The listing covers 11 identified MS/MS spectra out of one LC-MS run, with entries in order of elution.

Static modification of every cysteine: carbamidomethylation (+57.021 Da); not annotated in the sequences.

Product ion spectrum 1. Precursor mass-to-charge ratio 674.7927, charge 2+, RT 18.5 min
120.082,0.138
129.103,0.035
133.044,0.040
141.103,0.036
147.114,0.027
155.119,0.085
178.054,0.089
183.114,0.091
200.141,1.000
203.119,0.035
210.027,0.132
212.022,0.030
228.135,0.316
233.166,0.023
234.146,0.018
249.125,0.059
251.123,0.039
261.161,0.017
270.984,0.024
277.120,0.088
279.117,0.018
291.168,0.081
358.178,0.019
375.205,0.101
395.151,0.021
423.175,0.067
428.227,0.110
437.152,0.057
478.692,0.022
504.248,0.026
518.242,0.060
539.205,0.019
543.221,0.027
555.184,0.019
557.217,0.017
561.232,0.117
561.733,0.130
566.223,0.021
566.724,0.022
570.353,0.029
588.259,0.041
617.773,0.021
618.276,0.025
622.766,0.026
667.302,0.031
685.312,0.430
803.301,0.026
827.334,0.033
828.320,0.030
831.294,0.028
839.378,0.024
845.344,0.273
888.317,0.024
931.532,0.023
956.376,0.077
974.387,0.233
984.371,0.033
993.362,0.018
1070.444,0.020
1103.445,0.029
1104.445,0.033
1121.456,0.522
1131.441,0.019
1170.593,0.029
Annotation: 147.11 -> y1 | 234.15 -> y2 | 291.17 -> y3 | 428.23 -> y4 | 588.26 -> y5 | 685.31 -> y6 | 845.34 -> y7 | 423.18 -> y7 2+ | 974.39 -> y8 | 1121.46 -> y9 | 561.23 -> y9 2+ | 617.77 -> y10 2+ | 228.14 -> b2 | 375.21 -> b3 | 504.25 -> b4 | 129.10 -> y1-H2O | 667.30 -> y6-H2O | 827.33 -> y7-H2O | 828.32 -> y7-NH3 | 956.38 -> y8-H2O | 478.69 -> y8-H2O 2+ | 1103.45 -> y9-H2O | 358.18 -> b3-NH3 | 200.14 -> a2 | 233.17 -> internal IF-CO | 249.13 -> internal FE-CO | 261.16 -> internal IF | 277.12 -> internal FE | 395.15 -> internal PCH | 437.15 -> internal FEC | 539.21 -> internal PCHGS | 555.18 -> internal CPCH | 120.08 -> F immonium | 133.04 -> C(cam) immonium | 561.73 -> y9 2+ 13C | 618.28 -> y10 2+ 13C | 1104.45 -> y9-H2O 13C
Candidate sequences:
  NIFECPCHGSK	99%
Modifications: only the fixed ones | Taxon: Kuenenia stuttgartiensis

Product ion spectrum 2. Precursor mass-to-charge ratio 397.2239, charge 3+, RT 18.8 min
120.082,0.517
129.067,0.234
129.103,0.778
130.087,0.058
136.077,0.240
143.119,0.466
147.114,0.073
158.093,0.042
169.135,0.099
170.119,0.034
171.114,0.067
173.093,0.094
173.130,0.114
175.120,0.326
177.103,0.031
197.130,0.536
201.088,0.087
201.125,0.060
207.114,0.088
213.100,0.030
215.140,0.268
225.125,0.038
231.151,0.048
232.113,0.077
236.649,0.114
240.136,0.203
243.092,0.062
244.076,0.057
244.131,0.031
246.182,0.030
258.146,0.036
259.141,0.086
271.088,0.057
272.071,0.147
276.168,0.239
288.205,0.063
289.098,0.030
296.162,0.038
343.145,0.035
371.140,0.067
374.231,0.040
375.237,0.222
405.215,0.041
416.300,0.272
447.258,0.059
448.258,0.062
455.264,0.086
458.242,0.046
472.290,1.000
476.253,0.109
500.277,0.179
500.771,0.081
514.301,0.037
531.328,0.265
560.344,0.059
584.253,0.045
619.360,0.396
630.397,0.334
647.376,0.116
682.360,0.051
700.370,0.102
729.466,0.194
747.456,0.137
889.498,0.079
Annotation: 175.12 -> y1 | 276.17 -> y2 | 375.24 -> y3 | 472.29 -> y4 | 236.65 -> y4 2+ | 619.36 -> y5 | 747.46 -> y6 | 374.23 -> y6 2+ | 158.09 -> y1-NH3 | 259.14 -> y2-NH3 | 455.26 -> y4-NH3 | 225.13 -> b2-H2O | 296.16 -> b3-H2O | 700.37 -> b6-H2O | 215.14 -> a2 | 405.22 -> internal EKF | 476.25 -> internal AEKF | 120.08 -> F immonium
Candidate sequences:
  EIAEKFPVTR	99%
Modifications: none | Taxon: Kuenenia stuttgartiensis

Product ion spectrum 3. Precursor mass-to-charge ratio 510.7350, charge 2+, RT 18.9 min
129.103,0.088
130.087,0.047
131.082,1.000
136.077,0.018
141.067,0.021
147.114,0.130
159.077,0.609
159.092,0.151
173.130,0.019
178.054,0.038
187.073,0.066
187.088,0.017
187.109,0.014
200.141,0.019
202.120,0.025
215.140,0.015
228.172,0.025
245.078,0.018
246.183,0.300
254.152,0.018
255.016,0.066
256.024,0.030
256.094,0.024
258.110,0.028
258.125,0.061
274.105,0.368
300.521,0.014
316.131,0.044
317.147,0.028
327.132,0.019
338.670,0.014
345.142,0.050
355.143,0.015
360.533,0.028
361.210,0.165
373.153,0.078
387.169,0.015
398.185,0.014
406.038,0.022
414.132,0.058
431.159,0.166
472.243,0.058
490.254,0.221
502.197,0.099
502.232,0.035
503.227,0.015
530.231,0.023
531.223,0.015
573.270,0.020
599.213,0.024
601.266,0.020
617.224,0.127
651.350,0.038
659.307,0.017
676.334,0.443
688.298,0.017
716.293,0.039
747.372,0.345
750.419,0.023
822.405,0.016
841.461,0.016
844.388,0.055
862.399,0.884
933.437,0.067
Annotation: 147.11 -> y1 | 246.18 -> y2 | 361.21 -> y3 | 490.25 -> y4 | 676.33 -> y5 | 338.67 -> y5 2+ | 747.37 -> y6 | 862.40 -> y7 | 933.44 -> y8 | 159.08 -> b2 | 274.11 -> b3 | 345.14 -> b4 | 531.22 -> b5 | 129.10 -> y1-H2O | 130.09 -> y1-NH3 | 228.17 -> y2-H2O | 472.24 -> y4-H2O | 659.31 -> y5-NH3 | 844.39 -> y7-H2O | 141.07 -> b2-H2O | 256.09 -> b3-H2O | 327.13 -> b4-H2O | 131.08 -> a2 | 317.15 -> a4 | 503.23 -> a5 | 187.07 -> internal AD | 245.08 -> internal ED | 258.11 -> internal ADA | 258.13 -> internal AW | 316.13 -> internal WE | 373.15 -> internal DAW | 387.17 -> internal AWE | 431.16 -> internal WED | 502.20 -> internal DAWE | 530.23 -> internal WEDV | 159.09 -> W immonium
Candidate sequences:
  SADAWEDVK	99%
Modifications: none

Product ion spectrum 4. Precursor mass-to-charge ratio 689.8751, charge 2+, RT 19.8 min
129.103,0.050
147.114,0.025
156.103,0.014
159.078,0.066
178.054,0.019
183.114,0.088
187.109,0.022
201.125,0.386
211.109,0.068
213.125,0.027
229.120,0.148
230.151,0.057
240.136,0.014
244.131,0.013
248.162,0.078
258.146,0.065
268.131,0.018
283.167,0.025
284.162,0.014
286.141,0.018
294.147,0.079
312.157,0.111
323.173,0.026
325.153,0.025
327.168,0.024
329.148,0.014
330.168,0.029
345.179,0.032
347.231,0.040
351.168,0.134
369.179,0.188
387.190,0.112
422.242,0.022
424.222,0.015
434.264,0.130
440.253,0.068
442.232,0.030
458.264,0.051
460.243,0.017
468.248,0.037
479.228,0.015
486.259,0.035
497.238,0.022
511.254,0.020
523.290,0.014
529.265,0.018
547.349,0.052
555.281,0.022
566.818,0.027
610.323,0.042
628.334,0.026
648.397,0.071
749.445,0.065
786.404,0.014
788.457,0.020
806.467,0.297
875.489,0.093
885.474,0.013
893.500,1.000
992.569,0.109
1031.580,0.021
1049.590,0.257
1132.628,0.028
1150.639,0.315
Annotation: 147.11 -> y1 | 248.16 -> y2 | 347.23 -> y3 | 434.26 -> y4 | 547.35 -> y5 | 648.40 -> y6 | 749.45 -> y7 | 806.47 -> y8 | 893.50 -> y9 | 992.57 -> y10 | 1049.59 -> y11 | 1150.64 -> y12 | 229.12 -> b2 | 330.17 -> b3 | 387.19 -> b4 | 486.26 -> b5 | 129.10 -> y1-H2O | 230.15 -> y2-H2O | 788.46 -> y8-H2O | 875.49 -> y9-H2O | 1031.58 -> y11-H2O | 1132.63 -> y12-H2O | 566.82 -> y12-H2O 2+ | 211.11 -> b2-H2O | 312.16 -> b3-H2O | 369.18 -> b4-H2O | 468.25 -> b5-H2O | 555.28 -> b6-H2O | 201.13 -> a2 | 458.26 -> a5 | 159.08 -> internal TG | 187.11 -> internal VS | 240.14 -> internal VTG-H2O | 244.13 -> internal GVS | 258.15 -> internal VTG | 345.18 -> internal TGVS
Candidate sequences:
  EVTGVSGTTLSVTK	99%
Modifications: none | Taxon: Kuenenia stuttgartiensis

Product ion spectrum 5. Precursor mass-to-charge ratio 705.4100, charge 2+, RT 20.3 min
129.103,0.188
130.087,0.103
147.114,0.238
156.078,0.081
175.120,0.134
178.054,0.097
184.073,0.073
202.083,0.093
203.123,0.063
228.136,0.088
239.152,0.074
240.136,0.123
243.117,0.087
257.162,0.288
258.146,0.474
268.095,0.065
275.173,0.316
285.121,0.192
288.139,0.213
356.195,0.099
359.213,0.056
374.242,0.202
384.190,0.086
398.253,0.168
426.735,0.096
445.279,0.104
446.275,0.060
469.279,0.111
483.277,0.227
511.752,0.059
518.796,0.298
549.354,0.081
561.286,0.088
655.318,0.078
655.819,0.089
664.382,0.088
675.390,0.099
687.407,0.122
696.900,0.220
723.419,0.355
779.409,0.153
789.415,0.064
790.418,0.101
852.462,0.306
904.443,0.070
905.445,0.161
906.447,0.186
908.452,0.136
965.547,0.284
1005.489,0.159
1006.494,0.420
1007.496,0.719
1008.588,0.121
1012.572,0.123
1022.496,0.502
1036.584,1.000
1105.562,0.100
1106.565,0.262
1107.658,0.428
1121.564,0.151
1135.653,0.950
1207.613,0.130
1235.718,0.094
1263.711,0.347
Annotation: 147.11 -> y1 | 275.17 -> y2 | 374.24 -> y3 | 445.28 -> y4 | 687.41 -> y6 | 1012.57 -> y9 | 398.25 -> b3 | 723.42 -> b6 | 852.46 -> b7 | 426.74 -> b7 2+ | 965.55 -> b8 | 483.28 -> b8 2+ | 1036.58 -> b9 | 518.80 -> b9 2+ | 1135.65 -> b10 | 1263.71 -> b11 | 129.10 -> y1-H2O | 130.09 -> y1-NH3 | 257.16 -> y2-H2O | 258.15 -> y2-NH3 | 1008.59 -> a9 | 1107.66 -> a10 | 1235.72 -> a11 | 696.90 -> p-NH3 2+ | 228.14 -> internal VQ
Candidate sequences:
  LQRPIDELAVQK	99%
Modifications: none
Another precursor seems to contribute: VGMVNEDDFVKR/2 at m/z 704.85, with 175.12 -> y1 | 288.14 -> b3 | 549.35 -> y4 | 664.38 -> y5 | 779.41 -> y6 | 908.45 -> y7 | 1022.50 -> y8 | 1121.56 -> y9

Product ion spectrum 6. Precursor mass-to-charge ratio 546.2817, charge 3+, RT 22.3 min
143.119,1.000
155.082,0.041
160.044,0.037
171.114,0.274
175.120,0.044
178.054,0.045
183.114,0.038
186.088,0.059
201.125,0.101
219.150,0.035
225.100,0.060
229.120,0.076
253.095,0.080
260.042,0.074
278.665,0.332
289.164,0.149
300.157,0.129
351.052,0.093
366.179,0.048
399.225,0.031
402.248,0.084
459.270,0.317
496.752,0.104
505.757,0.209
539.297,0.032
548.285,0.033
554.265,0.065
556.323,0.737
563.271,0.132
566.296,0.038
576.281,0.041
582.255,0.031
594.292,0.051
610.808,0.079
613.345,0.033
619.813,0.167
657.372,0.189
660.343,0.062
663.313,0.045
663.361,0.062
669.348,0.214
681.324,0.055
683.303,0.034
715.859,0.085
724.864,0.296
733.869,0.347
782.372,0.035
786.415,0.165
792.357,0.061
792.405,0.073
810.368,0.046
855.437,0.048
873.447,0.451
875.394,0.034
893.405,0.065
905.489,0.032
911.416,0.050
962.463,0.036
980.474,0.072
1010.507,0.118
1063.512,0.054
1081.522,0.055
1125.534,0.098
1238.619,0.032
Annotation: 175.12 -> y1 | 289.16 -> y3 | 402.25 -> y4 | 459.27 -> y5 | 556.32 -> y6 | 278.67 -> y6 2+ | 657.37 -> y7 | 786.42 -> y8 | 873.45 -> y9 | 1010.51 -> y10 | 505.76 -> y10 2+ | 1125.53 -> y11 | 563.27 -> y11 2+ | 1238.62 -> y12 | 619.81 -> y12 2+ | 669.35 -> y13 2+ | 733.87 -> y14 2+ | 171.11 -> b2 | 300.16 -> b3 | 399.23 -> b4 | 980.47 -> b9 | 1081.52 -> b10 | 539.30 -> y6-NH3 | 855.44 -> y9-H2O | 496.75 -> y10-H2O 2+ | 554.27 -> y11-H2O 2+ | 610.81 -> y12-H2O 2+ | 660.34 -> y13-H2O 2+ | 724.86 -> y14-H2O 2+ | 962.46 -> b9-H2O | 1063.51 -> b10-H2O | 143.12 -> a2 | 155.08 -> internal PG | 201.13 -> internal EV-CO | 225.10 -> internal HS | 229.12 -> internal EV | 253.10 -> internal DH | 366.18 -> internal LDH
Candidate sequences:
  GIEVLDHSETPGLGGR	99%
Modifications: none | Taxon: Kuenenia stuttgartiensis

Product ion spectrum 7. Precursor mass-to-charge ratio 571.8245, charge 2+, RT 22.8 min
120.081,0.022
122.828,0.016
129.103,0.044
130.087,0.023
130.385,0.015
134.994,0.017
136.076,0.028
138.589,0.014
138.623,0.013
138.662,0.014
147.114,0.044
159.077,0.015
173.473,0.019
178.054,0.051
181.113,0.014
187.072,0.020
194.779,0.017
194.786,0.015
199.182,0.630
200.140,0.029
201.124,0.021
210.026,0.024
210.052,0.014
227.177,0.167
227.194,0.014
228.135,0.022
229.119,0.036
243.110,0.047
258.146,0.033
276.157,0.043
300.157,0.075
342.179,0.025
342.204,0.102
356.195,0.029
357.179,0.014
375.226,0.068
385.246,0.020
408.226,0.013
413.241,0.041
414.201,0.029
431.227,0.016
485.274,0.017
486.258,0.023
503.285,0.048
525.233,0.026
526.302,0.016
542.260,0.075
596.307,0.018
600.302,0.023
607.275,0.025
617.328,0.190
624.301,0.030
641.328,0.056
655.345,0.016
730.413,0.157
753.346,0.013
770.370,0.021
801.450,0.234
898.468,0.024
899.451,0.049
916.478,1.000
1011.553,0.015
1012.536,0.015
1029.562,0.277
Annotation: 147.11 -> y1 | 276.16 -> y2 | 375.23 -> y3 | 503.29 -> y4 | 617.33 -> y5 | 730.41 -> y6 | 801.45 -> y7 | 916.48 -> y8 | 1029.56 -> y9 | 227.18 -> b2 | 342.20 -> b3 | 413.24 -> b4 | 129.10 -> y1-H2O | 130.09 -> y1-NH3 | 258.15 -> y2-H2O | 485.27 -> y4-H2O | 486.26 -> y4-NH3 | 600.30 -> y5-NH3 | 898.47 -> y8-H2O | 899.45 -> y8-NH3 | 1011.55 -> y9-H2O | 1012.54 -> y9-NH3 | 199.18 -> a2 | 385.25 -> a4 | 159.08 -> internal DA-CO | 187.07 -> internal DA | 200.14 -> internal LN-CO | 201.12 -> internal LD-CO | 228.14 -> internal LN | 229.12 -> internal LD | 243.11 -> internal NQ | 300.16 -> internal LDA | 342.18 -> internal NQV | 356.20 -> internal LNQ | 357.18 -> internal QVE | 414.20 -> internal DALN
Candidate sequences:
  ILDALNQVEK	99%
Modifications: none

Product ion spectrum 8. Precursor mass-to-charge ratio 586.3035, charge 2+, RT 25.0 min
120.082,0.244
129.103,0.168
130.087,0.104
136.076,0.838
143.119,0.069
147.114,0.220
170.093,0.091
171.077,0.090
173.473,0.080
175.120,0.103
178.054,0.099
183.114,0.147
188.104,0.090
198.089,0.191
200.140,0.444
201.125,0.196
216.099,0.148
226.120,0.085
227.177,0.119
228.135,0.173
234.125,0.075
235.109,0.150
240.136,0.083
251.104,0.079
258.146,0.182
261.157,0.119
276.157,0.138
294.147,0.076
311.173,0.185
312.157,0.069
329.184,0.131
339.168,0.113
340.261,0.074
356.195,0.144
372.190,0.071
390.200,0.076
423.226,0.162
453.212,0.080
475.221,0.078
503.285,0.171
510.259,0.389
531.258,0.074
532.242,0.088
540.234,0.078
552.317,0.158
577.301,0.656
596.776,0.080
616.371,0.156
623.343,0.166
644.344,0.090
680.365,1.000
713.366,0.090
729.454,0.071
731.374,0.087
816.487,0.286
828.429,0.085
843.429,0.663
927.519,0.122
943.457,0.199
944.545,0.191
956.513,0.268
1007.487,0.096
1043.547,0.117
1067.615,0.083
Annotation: 147.11 -> y1 | 276.16 -> y2 | 423.23 -> y3 | 510.26 -> y4 | 623.34 -> y5 | 680.37 -> y6 | 843.43 -> y7 | 956.51 -> y8 | 1043.55 -> y9 | 216.10 -> b2 | 329.18 -> b3 | 129.10 -> y1-H2O | 130.09 -> y1-NH3 | 258.15 -> y2-H2O | 198.09 -> b2-H2O | 311.17 -> b3-H2O | 312.16 -> b3-NH3 | 475.22 -> b4-NH3 | 531.26 -> b5-H2O | 532.24 -> b5-NH3 | 644.34 -> b6-H2O | 731.37 -> b7-H2O | 1007.49 -> b9-H2O | 188.10 -> a2 | 577.30 -> p-H2O 2+ | 183.11 -> internal SL-H2O | 201.13 -> internal SL | 235.11 -> internal SF | 120.08 -> F immonium | 136.08 -> Y immonium
Candidate sequences:
  QSLYGLSFEK	99%
Modifications: none | Taxon: Kuenenia stuttgartiensis

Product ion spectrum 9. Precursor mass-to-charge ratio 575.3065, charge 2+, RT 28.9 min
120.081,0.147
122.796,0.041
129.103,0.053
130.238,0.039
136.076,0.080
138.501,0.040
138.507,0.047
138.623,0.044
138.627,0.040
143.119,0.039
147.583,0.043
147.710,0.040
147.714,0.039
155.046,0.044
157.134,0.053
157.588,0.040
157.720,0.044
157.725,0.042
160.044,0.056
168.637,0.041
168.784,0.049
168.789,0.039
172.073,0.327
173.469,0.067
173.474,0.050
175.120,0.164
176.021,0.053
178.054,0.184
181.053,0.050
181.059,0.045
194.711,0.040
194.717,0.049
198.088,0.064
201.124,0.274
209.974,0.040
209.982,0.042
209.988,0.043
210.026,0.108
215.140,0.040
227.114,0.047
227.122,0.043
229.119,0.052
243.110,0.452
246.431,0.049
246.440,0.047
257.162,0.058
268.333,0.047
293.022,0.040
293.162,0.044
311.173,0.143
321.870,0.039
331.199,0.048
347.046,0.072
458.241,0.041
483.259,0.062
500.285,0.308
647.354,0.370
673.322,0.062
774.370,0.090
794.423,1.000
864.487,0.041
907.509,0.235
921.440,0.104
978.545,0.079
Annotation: 175.12 -> y1 | 500.29 -> y4 | 647.35 -> y5 | 794.42 -> y6 | 907.51 -> y7 | 978.55 -> y8 | 172.07 -> b2 | 243.11 -> b3 | 483.26 -> y4-NH3 | 155.05 -> b2-NH3 | 201.12 -> internal LD-CO | 229.12 -> internal LD | 120.08 -> F immonium
Candidate sequences:
  GNAIFFPLDR	99%
Modifications: none | Taxon: Kuenenia stuttgartiensis

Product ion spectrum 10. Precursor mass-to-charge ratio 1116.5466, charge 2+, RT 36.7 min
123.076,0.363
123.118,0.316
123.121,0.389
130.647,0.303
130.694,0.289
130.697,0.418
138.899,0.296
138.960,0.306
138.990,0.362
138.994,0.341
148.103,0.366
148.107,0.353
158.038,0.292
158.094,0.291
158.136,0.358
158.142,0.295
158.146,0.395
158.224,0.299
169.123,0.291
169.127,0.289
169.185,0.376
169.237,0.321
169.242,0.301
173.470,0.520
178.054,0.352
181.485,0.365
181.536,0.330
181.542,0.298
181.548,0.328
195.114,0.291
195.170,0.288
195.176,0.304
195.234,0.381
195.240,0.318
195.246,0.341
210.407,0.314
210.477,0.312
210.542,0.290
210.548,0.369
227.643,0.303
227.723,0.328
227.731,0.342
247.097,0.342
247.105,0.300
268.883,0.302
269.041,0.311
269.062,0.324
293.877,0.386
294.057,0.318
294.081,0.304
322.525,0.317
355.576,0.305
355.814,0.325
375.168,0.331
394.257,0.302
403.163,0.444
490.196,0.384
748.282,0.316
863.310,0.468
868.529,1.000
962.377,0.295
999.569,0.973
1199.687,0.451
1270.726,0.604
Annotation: 868.53 -> y8 | 999.57 -> y9 | 1199.69 -> y11 | 1270.73 -> y12 | 403.16 -> b4 | 490.20 -> b5 | 748.28 -> b7 | 863.31 -> b8 | 962.38 -> b9 | 375.17 -> a4
Candidate sequences:
  [-17.0265]-QAGYSEEDVASIMPVNLLANK	90%
Modifications: cyclisation to pyroglutamate on the N-terminus

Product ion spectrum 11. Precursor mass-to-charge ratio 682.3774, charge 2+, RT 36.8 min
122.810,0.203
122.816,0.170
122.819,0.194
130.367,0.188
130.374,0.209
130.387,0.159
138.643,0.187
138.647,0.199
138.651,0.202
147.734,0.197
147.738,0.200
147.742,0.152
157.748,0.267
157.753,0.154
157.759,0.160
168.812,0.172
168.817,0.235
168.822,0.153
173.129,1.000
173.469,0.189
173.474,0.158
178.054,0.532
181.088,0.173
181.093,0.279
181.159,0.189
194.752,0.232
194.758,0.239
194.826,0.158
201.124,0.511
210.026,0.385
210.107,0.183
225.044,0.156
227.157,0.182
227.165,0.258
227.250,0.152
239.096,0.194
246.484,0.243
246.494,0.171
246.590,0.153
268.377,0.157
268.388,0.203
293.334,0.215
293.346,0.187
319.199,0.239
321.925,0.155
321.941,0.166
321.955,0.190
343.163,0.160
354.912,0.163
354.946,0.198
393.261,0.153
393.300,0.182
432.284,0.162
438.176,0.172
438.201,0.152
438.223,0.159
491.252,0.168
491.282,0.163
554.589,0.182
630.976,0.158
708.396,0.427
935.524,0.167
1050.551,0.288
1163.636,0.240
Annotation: 319.20 -> y3 | 432.28 -> y4 | 708.40 -> y6 | 935.52 -> y8 | 1050.55 -> y9 | 1163.64 -> y10 | 201.12 -> b2 | 173.13 -> a2 | 343.16 -> internal LDN
Candidate sequences:
  SLLDNIFEIATK	99%
Modifications: none | Taxon: Kuenenia stuttgartiensis

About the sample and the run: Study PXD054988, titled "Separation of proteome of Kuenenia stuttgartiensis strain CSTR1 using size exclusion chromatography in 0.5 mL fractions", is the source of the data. Taxon: Candidatus Kuenenia stuttgartensis. The sample: run type: fraction series; strain: CSTR1; material: cell extract; extract: size exclusion fraction F4 (0.5 mL); fraction: F4. Digestion enzyme: trypsin. Run on Orbitrap Fusion, fragmented with HCD.